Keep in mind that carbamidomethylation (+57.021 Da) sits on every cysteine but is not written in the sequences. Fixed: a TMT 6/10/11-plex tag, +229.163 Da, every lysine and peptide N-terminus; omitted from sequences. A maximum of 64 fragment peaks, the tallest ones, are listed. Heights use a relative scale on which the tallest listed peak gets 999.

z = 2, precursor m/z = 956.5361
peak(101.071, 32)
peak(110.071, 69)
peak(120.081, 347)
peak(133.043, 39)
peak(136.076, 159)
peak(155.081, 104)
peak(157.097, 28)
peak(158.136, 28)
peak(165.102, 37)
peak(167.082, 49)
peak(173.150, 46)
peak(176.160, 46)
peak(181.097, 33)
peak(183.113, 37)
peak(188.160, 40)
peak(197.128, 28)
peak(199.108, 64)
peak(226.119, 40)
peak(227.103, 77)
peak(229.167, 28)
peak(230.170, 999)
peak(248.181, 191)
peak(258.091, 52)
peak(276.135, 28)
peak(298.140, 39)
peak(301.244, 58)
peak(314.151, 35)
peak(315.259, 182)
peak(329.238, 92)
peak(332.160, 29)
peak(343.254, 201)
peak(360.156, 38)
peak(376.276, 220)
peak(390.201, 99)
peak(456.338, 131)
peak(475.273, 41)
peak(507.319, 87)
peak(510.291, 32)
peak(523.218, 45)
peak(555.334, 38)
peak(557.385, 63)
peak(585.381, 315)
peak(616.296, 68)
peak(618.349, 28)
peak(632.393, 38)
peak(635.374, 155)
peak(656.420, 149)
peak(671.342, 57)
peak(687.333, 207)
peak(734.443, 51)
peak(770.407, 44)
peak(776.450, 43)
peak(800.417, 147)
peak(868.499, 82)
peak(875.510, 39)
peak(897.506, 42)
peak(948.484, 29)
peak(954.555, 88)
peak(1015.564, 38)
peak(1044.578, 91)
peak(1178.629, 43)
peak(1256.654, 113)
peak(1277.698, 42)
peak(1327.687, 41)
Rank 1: ILEAPDFYVQMK, probability 0.99
Modified residues: only the fixed ones
Molecular formula: C84[13C]8H144N16[15N]2O23S
Theoretical neutral mass: 1911.0582 Da
Error: -0.3 ppm
Bonds covered: 10 of 11
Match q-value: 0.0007
Organism: Homo sapiens
Peak assignments: imm Q (101.071) | imm F (120.081) | imm Y (136.076) | cleaved tag (230.170) | int. EAP (298.140) | a1 (315.259) | b1 (343.254) | int. PDF (360.156) | y1 (376.276) | b2 (456.338) | y2 (507.319) | int. PDFY (523.218) | a3 (557.385) | b3 (585.381) | y3-NH3 (618.349) | y3 (635.374) | b4 (656.420) | y4 (734.443) | b6 (868.499) | y5 (897.506) | b7 (1015.564) | y6 (1044.578) | b8 (1178.629) | y8 (1256.654) | b9 (1277.698) | y9 (1327.687)

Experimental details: Sample: Homo sapiens. Sample conditions: material: esophageal biopsy; multiplexed: Barrett's esophagus, paired adjacent normal and non-Barrett's control biopsies. Enzymatic digestion was performed using trypsin. Run on Q Exactive HF-X. The peak lists were processed by MaxQuant, which moves fragments of known charge to their 1+ m/z.